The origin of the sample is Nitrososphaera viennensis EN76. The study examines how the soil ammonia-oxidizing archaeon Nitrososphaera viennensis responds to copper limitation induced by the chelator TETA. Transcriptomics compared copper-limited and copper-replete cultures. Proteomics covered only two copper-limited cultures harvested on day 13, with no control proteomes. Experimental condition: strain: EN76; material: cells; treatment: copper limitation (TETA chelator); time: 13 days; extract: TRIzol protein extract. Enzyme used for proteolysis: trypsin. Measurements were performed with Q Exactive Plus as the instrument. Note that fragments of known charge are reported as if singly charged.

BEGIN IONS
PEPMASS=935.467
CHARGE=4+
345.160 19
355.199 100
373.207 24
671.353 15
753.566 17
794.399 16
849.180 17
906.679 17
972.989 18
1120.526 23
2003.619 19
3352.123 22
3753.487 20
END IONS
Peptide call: NMVVSKVDDIKPENFDLIFTALESDDAM(ox)VIEPK, probability 60%
Precursor neutral mass: 3737.839 Da
Annotated peaks: 373.207 y3; 1120.526 y10; 345.160 b3; 972.989 b17(2+); 355.199 y3-H2O